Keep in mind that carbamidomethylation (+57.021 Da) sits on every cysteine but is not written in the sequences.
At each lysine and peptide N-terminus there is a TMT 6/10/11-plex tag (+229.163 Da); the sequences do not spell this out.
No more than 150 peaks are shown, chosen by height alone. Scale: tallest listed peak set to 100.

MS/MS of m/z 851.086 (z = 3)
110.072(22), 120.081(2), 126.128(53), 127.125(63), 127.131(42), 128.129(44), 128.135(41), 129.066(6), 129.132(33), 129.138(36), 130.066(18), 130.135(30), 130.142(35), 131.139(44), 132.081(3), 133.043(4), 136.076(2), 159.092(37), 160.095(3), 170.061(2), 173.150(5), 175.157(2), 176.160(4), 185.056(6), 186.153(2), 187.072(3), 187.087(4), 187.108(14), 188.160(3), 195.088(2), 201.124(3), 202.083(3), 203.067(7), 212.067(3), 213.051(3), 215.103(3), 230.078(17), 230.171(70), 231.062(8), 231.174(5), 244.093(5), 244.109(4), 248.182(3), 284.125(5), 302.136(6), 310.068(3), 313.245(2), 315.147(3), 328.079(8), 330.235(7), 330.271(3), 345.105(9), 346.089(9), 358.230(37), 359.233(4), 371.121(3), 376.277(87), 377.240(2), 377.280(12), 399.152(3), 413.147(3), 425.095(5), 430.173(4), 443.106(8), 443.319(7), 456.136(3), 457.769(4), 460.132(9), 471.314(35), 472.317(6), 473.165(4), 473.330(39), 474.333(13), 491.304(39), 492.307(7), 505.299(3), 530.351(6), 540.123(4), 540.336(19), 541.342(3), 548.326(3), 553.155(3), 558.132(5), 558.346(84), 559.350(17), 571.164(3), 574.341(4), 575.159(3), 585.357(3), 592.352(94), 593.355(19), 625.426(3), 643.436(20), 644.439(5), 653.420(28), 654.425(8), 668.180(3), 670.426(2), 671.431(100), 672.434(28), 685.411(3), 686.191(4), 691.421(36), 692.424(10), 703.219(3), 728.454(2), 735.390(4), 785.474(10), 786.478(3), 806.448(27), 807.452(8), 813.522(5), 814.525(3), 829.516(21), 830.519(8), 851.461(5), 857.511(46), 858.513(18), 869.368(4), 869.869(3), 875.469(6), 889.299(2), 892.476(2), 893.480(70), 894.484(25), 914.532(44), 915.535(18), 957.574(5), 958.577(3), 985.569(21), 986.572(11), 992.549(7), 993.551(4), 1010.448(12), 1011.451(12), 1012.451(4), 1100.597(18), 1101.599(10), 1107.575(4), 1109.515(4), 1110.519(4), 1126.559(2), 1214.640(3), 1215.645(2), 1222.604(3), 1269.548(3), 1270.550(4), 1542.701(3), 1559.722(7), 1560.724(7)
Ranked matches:
- QLSLWGADNDDDVSDVTDK | very high, 99%
Molecular formula: C103[13C]8H173N25[15N]2O41 | Monoisotopic mass: 2550.2491 Da | Matched intensity: 85% | Backbone bonds with an ion: 18 of 18 | Taxon: Saccharomyces cerevisiae | Neutral mass: 2550.236 Da
Annotated peaks: 126.13 reporter ion, 127.13 reporter ion, 127.13 reporter ion, 128.13 reporter ion, 128.14 reporter ion, 129.07 int GA, 129.13 reporter ion, 129.14 reporter ion, 130.14 reporter ion, 130.14 reporter ion, 131.14 reporter ion, 159.09 Imm-W, 160.10 Imm-W M+1, 185.06 int SD-H2O, 187.07 int AD, 187.11 int VS, 201.12 int LS, 202.08 int DN-CO, 203.07 int SD, 215.10 int DV, 230.08 int DN, 230.17 intact tag, 231.06 int DD, 231.17 intact tag M+1, 244.09 int GAD, 244.11 int WG, 284.13 int DVS-H2O, 302.14 int DVS, 315.15 int WGA, 330.24 a1, 345.11 int DND, 346.09 int DDD, 358.23 b1, 359.23 b1 M+1, 376.28 y1, 377.28 y1 M+1, 430.17 int WGAD, 443.32 a2, 460.13 int DNDD, 471.31 b2, 472.32 b2 M+1, 491.30 y2, 492.31 y2 M+1, 530.35 a3, 540.34 b3-H2O, 541.34 b3-H2O M+1, 558.35 b3, 559.35 b3 M+1, 574.34 y3-H2O, 592.35 y3, 593.36 y3 M+1, 643.44 a4, 644.44 a4 M+1, 653.42 b4-H2O, 654.43 b4-H2O M+1, 671.43 b4, 672.43 b4 M+1, 691.42 y4, 692.42 y4 M+1, 806.45 y5, 807.45 y5 M+1, 829.52 a5, 830.52 a5 M+1, 857.51 b5, 858.51 b5 M+1, 875.47 y6-H2O, 893.48 y6, 894.48 y6 M+1, 914.53 b6, 915.54 b6 M+1, 957.57 a7, 958.58 a7 M+1, 985.57 b7, 986.57 b7 M+1, 992.55 y7, 993.55 y7 M+1, 1100.60 b8, 1101.60 b8 M+1, 1107.58 y8, 1214.64 b9, 1215.65 b9 M+1, 1222.60 y9, 1542.70 b12-NH3, 1559.72 b12, 1560.72 b12 M+1

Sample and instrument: Material from Saccharomyces cerevisiae was analysed. Sample conditions: strain: BY4743 (diploid); material: isolated nuclei. Peptides were generated by digestion with trypsin. Mass spectrometer: Q Exactive.